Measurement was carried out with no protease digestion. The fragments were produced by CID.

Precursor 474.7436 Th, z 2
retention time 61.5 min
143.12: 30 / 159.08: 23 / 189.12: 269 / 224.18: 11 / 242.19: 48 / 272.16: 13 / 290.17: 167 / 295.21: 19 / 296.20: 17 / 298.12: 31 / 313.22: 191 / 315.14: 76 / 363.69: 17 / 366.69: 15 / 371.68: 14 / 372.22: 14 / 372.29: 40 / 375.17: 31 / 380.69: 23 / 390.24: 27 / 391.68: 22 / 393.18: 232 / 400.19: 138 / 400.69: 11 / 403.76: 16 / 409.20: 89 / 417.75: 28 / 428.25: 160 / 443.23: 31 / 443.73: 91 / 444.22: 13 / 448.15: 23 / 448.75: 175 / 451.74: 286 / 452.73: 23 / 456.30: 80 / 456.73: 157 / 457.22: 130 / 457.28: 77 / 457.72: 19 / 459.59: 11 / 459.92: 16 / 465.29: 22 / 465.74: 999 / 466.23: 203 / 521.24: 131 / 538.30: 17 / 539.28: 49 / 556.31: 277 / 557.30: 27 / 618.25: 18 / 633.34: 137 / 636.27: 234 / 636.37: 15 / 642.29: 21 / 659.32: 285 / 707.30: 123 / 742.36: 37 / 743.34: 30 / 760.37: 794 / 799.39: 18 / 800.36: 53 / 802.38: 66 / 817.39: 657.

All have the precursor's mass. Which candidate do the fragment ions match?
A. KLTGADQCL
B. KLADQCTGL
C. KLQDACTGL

B, namely KLADQCTGL. The matched b and y ions number 4 for A, 15 for B and 11 for C.

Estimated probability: 99%
Ions assigned:
internal-TG: 159.08
y2: 189.12
b2-H2O: 224.18
b2: 242.19
y3-H2O: 272.16
y3: 290.17
b3-H2O: 295.21
b3-NH3: 296.20
b3: 313.22
b7-H2O^2: 371.68
y4-H2O: 375.17
b7^2: 380.69
y4: 393.18
b8-H2O^2: 400.19
b8-NH3^2: 400.69
b8^2: 409.20
b4: 428.25
internal-DQCT: 448.15
prec-H2O^2: 465.74
prec-NH3^2: 466.23
y5: 521.24
b5-H2O: 538.30
b5-NH3: 539.28
b5: 556.31
y6-H2O: 618.25
y6: 636.27
b6-NH3: 642.29
b6: 659.32
y7: 707.30
b7-H2O: 742.36
b7-NH3: 743.34
b7: 760.37
b8-NH3: 800.36
y8-H2O: 802.38
b8: 817.39